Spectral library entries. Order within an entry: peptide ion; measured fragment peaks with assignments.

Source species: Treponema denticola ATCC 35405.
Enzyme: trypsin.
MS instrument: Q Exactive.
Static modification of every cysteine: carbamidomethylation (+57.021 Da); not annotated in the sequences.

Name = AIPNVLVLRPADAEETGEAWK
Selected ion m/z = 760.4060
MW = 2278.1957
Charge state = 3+
Product m/z,relative abundance,Ion
120.081,0.111,
129.102,0.188,y(1)-H2O
130.086,0.181,y(1)-NH3
132.081,0.068,
147.113,0.264,y(1)
157.133,0.456,a(2)
159.092,0.614,imm. W
167.081,0.163,
184.108,0.153,internal PN-CO
185.128,0.071,b(2)
186.123,0.078,
199.180,0.191,
212.103,1.000,internal PN
213.160,0.062,internal VL
227.102,0.080,
227.175,0.163,
266.149,0.136,
283.176,0.066,
288.170,0.083,
311.171,0.448,internal PNV
316.164,0.068,y(2)-NH3
333.192,0.369,y(2)
379.234,0.115,
403.229,0.071,
404.229,0.211,y(3)
424.255,0.104,internal IPNV
590.293,0.065,y(5)
691.342,0.085,y(6)
765.461,0.070,
786.884,0.084,y(14)²⁺
836.414,0.150,y(15)²⁺
892.962,0.184,y(16)²⁺
942.495,0.099,y(17)²⁺
999.520,0.106,y(18)²⁺
1020.462,0.067,y(9)
1075.622,0.067,
1303.581,0.079,y(12)
1339.642,0.058,
1381.697,0.071,
1452.735,0.084,
END
Chance of being right: 99%

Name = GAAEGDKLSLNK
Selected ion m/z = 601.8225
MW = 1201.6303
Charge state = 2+
Product m/z,relative abundance,Ion
127.087,0.073,
129.066,0.535,b(2)
129.102,1.000,y(1)-H2O
130.086,0.251,y(1)-NH3
147.113,0.345,y(1)
155.082,0.393,
156.113,0.092,
158.093,0.115,
173.092,0.221,
175.119,0.710,
199.180,0.094,
200.103,0.382,b(3)
201.087,0.600,
209.092,0.087,
226.119,0.231,
227.175,0.095,
244.129,0.208,y(2)-NH3
258.108,0.069,internal AEG
261.156,0.334,y(2)
271.176,0.341,
283.140,0.081,
301.151,0.099,internal GDK
314.171,0.401,
374.241,0.071,y(3)
384.260,0.149,
401.287,0.327,
414.236,0.077,internal GDKL
461.271,0.232,y(4)
493.270,0.076,y(9)-H2O²⁺
525.269,0.092,
537.794,0.098,y(10)²⁺
574.358,0.108,y(5)
584.347,0.084,
614.340,0.092,
632.337,0.073,
702.451,0.115,y(6)
760.430,0.094,
857.467,0.068,y(8)-NH3
874.498,0.211,y(8)
1003.542,0.094,y(9)
END
Chance of being right: 99%

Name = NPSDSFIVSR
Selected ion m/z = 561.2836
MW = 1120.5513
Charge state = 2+
Product m/z,relative abundance,Ion
120.081,0.820,imm. F
125.071,0.107,
129.102,0.186,
136.076,0.228,
157.097,0.231,internal PS-CO
158.092,0.138,y(1)-NH3
167.081,0.103,internal PS-H2O
175.119,0.699,y(1)
184.109,0.187,a(2)
185.091,0.149,internal PS
195.076,0.540,b(2)-NH3
207.113,0.094,internal SF-CO
212.103,0.259,b(2)
215.139,0.177,
235.108,0.101,internal SF
240.098,0.117,
245.124,0.281,y(2)-NH3
262.151,0.517,y(2)
264.097,0.156,
265.082,0.246,
282.108,0.200,b(3)-NH3
300.118,0.155,internal PSD
332.124,0.097,internal DSF-H2O
338.097,0.122,
344.191,0.123,y(3)-NH3
350.135,0.095,internal DSF
361.219,0.915,y(3)
407.119,0.201,
419.156,0.104,
425.131,0.133,
474.303,0.906,y(4)
526.193,0.103,
544.264,0.093,
621.371,0.498,y(5)
708.404,0.891,y(6)
805.416,0.142,y(7)-H2O
823.431,0.758,y(7)
892.451,0.184,y(8)-H2O
910.461,1.000,y(8)
920.450,0.099,
END
Chance of being right: 99%

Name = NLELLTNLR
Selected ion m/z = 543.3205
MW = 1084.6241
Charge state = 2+
Product m/z,relative abundance,Ion
120.081,0.941,
129.102,0.736,
130.086,0.208,
136.076,0.873,
141.102,0.145,
143.118,0.124,
147.113,0.379,
155.118,0.260,
158.093,0.125,y(1)-NH3
159.092,0.171,
171.113,0.337,
173.128,0.195,
175.119,0.466,y(1)
183.113,0.324,
199.180,0.166,
200.139,1.000,a(2)
201.123,0.191,
211.108,0.210,b(2)-NH3
213.087,0.174,
215.139,0.235,
227.175,0.111,
228.134,0.462,b(2)
233.165,0.178,
243.133,0.162,
249.160,0.303,
260.197,0.157,
277.155,0.120,
284.196,0.186,
288.203,0.151,y(2)
317.219,0.139,
357.177,0.232,b(3)
360.155,0.129,
365.146,0.124,
442.276,0.110,
503.293,0.356,y(4)
616.378,0.382,y(5)
729.461,0.581,y(6)
840.490,0.133,y(7)-H2O
858.504,0.671,y(7)
981.571,0.146,
END
Chance of being right: 99%

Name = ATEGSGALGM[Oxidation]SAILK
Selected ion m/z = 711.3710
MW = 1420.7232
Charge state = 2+
Product m/z,relative abundance,Ion
120.081,0.293,
127.086,0.180,
129.066,0.184,internal GA
129.102,1.000,y(1)-H2O
130.086,0.481,y(1)-NH3
133.043,0.163,
136.076,0.650,
145.097,0.653,a(2)
147.113,0.893,y(1)
155.082,0.919,b(2)-H2O
169.060,0.206,internal EG-H2O
173.092,0.500,b(2)
175.119,0.305,
187.072,0.193,internal EG
203.103,0.273,internal TE-CO
213.087,0.229,internal TE-H2O
216.098,0.169,internal SGA
231.098,0.215,internal TE
244.165,0.388,
260.197,0.534,y(2)
284.124,0.353,b(3)-H2O
295.104,0.226,
299.135,0.188,
313.115,0.365,
373.281,0.224,y(3)
384.150,0.334,
412.220,0.187,
476.219,0.257,
485.200,0.155,b(6)-H2O
531.350,0.297,y(5)
671.408,0.697,y(7)-CH4SO
735.407,0.604,y(7)
784.493,0.407,y(8)-CH4SO
848.489,0.333,y(8)
912.561,0.357,
919.525,0.159,y(9)
976.540,0.169,y(10)
999.593,0.154,
1056.606,0.340,y(12)-CH4SO
1120.605,0.251,y(12)
END
Chance of being right: 99%